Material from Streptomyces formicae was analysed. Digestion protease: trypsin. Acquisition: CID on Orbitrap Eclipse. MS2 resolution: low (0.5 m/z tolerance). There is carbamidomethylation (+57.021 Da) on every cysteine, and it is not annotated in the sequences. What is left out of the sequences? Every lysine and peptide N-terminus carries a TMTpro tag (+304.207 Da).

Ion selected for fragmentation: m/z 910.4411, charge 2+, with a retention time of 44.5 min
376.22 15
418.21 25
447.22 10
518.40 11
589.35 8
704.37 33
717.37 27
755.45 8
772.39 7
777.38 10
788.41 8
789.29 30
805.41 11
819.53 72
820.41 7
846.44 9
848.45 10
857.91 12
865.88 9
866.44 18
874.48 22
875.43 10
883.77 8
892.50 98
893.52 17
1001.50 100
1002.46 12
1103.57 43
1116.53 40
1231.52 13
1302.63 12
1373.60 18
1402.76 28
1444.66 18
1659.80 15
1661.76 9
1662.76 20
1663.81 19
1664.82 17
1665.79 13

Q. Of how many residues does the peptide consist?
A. Length: 16 residues.

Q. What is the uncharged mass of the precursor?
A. The neutral mass is 1818.868 Da, from (m/z − 1.00728) × 2.

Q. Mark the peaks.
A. {"418.21": "y3", "717.37": "y6", "1001.50": "y10", "1116.53": "y11", "1231.52": "y12", "1302.63": "y13", "1373.60": "y14", "1444.66": "y15", "376.22": "b1", "447.22": "b2", "518.40": "b3", "589.35": "b4", "704.37": "b5", "819.53": "b6", "1103.57": "b10", "1402.76": "b13", "848.45": "a7", "820.41": "b6 M+1", "1002.46": "y10 M+1"}

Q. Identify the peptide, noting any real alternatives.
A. AAAADDGGGLPSDNER - near certain, 99%

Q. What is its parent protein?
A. ATPase component of ABC transporter (KY5_0005c, A0A291QNM4), residues 309 to 324.

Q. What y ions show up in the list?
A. y3, y6, y10, y11, y12, y13, y14 and y15.

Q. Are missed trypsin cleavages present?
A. There are none.

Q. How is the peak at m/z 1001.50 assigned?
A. The peak at m/z 1001.50 is the ion y10, which here means the last 10 residues (GGGLPSDNER), charge 1+.